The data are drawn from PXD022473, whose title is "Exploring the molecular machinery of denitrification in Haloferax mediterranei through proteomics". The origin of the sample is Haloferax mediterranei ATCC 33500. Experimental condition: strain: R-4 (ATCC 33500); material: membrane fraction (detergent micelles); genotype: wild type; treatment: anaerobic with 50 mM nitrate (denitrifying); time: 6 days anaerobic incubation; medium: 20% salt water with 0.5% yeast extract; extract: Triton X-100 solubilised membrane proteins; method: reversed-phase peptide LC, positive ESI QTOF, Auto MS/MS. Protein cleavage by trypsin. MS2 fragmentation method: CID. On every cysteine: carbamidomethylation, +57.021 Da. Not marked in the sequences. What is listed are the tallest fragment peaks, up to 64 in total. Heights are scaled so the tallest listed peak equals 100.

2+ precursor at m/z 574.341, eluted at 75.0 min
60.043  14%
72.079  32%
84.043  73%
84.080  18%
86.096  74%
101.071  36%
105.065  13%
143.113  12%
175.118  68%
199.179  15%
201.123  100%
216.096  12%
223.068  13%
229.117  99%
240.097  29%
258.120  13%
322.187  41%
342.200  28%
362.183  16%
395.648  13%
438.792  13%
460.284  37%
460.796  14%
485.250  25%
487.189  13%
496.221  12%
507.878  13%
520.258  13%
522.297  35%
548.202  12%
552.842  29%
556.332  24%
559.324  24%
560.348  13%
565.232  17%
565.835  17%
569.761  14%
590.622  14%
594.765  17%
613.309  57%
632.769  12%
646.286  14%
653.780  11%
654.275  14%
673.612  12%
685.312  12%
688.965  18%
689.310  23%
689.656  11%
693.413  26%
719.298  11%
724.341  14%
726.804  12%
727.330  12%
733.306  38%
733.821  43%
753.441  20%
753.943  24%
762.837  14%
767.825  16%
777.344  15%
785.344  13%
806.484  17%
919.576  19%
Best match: VEILK(+43.01)ALYR, probability 0.90
Explained intensity: 40%
Cleavages seen: 5 of 8
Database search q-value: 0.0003
Protein's organism: Haloferax mediterranei
Neutral mass: 1146.667 Da
Order taken from the database: V1-E2, A6-Y8
Ions assigned: a2 at 201.12, b2 at 229.12, immonium L/I at 86.10, immonium E-H2O at 84.04, y1 at 175.12, y7++ at 460.28, y4 at 522.30, immonium V at 72.08, b3 at 342.20, y5 at 693.41, y7 at 919.58, precursor-NH3++ at 565.84, y6 at 806.48